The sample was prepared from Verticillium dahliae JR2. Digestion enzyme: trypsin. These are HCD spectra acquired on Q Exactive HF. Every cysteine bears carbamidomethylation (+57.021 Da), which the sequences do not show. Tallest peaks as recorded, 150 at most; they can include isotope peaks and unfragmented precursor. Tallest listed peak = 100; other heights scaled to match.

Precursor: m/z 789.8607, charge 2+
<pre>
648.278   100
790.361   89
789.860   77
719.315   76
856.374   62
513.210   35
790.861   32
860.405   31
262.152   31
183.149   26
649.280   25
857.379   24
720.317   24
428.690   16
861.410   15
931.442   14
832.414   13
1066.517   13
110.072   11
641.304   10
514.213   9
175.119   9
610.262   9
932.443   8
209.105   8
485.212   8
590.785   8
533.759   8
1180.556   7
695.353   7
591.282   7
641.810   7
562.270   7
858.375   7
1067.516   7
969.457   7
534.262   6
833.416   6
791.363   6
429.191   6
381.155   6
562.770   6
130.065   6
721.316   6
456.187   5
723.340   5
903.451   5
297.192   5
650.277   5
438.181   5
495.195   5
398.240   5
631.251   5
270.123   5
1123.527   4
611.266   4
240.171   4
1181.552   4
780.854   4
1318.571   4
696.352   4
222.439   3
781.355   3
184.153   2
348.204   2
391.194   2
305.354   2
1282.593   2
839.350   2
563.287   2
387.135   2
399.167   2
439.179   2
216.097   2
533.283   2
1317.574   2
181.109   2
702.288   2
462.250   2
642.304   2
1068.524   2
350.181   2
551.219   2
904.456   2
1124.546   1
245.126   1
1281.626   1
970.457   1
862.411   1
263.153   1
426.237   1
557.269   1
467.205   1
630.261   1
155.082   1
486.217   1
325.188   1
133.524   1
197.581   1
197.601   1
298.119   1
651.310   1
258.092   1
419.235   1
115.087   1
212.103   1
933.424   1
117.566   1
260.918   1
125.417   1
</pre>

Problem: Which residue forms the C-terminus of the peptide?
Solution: Arginine (R).

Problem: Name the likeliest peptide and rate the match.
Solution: (pyro)-QWTGGPIHAPCESR
Conf.: high

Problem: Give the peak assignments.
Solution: {"110.07": "imm. H", "155.08": "internal-GP", "175.12": "y1", "181.11": "internal-HA-CO", "209.11": "internal-HA", "212.10": "internal-GGP", "216.10": "internal-TGG", "245.13": "y2-NH3", "258.09": "internal-PC", "262.15": "y2", "263.15": "y2 M+1", "270.12": "a2", "298.12": "b2", "325.19": "internal-GGPI", "348.20": "internal-PIH", "381.16": "b3-H2O", "387.14": "internal-PCE", "391.19": "y3", "399.17": "b3", "428.69": "y7++", "429.19": "y7++ M+1", "438.18": "b4-H2O", "456.19": "b4", "485.21": "a5", "486.22": "a5 M+1", "495.20": "b5-H2O", "513.21": "b5", "514.21": "b5 M+1", "533.76": "y9++", "534.26": "y9++ M+1", "562.27": "y10++", "562.77": "y10++ M+1", "590.79": "y11++", "591.28": "y11++ M+1", "610.26": "b6", "611.27": "b6 M+1", "630.26": "y5-H2O", "631.25": "y5-NH3", "641.30": "y12++", "641.81": "y12++ M+1", "648.28": "y5", "649.28": "y5 M+1", "695.35": "a7", "696.35": "a7 M+1", "702.29": "y6-NH3", "719.32": "y6", "720.32": "y6 M+1", "721.32": "y6 M+2", "723.34": "b7", "780.85": "p-H2O++", "781.36": "p-H2O++ M+1", "789.86": "p++", "790.36": "p++ M+1", "790.86": "p++ M+2", "791.36": "p++ M+3", "832.41": "a8", "833.42": "a8 M+1", "839.35": "y7-NH3", "856.37": "y7", "857.38": "y7 M+1", "858.38": "y7 M+2", "860.41": "b8", "861.41": "b8 M+1", "862.41": "b8 M+2", "903.45": "a9", "904.46": "a9 M+1", "931.44": "b9", "932.44": "b9 M+1", "969.46": "y8", "970.46": "y8 M+1", "1066.52": "y9", "1067.52": "y9 M+1", "1068.52": "y9 M+2", "1123.53": "y10", "1180.56": "y11", "1181.55": "y11 M+1", "1317.57": "b12"}

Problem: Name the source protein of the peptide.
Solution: Alcohol acetyltransferase (BJF96_g8919, A0AA44WBI1), residues 233 to 246 (not unique: other genes encoding it, 1).

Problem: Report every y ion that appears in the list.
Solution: y1, y2, y3, y5, y6, y7, y8, y9, y10, y11 and y12.

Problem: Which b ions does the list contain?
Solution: b2, b3, b4, b5, b6, b7, b8, b9 and b12.